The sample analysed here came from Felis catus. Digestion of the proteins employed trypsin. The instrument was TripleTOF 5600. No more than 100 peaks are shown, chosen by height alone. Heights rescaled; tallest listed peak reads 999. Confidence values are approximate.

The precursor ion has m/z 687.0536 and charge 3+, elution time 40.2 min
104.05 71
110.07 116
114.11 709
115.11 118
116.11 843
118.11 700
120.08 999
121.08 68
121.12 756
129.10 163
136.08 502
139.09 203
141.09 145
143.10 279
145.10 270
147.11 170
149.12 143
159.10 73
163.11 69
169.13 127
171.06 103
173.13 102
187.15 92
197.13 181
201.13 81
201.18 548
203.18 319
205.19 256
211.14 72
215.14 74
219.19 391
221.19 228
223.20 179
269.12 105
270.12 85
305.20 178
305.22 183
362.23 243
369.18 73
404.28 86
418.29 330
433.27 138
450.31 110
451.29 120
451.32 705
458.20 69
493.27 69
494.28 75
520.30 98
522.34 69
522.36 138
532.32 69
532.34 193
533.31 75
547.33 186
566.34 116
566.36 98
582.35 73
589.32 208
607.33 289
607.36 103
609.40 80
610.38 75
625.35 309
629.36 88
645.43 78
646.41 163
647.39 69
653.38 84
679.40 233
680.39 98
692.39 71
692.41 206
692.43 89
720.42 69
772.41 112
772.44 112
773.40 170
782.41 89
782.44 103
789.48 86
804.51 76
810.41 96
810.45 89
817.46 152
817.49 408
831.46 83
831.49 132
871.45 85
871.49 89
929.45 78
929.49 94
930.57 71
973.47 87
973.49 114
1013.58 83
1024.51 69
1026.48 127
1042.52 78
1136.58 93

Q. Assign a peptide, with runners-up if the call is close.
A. (+304.21)-GASSPLITVFTDDK(+304.21) [0.99]

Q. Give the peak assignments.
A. [(116.11, "tag reporter"), (121.12, "tag reporter"), (114.11, "tag reporter"), (451.32, "y1"), (118.11, "tag reporter"), (817.49, "b6"), (607.33, "b4"), (362.23, "b1"), (589.32, "b4-H2O"), (433.27, "b2"), (115.11, "tag reporter"), (566.34, "y2"), (520.30, "b3"), (929.49, "y5"), (782.41, "y4"), (1013.58, "b8-H2O"), (930.57, "b7")]

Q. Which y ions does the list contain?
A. y1, y2, y4 and y5.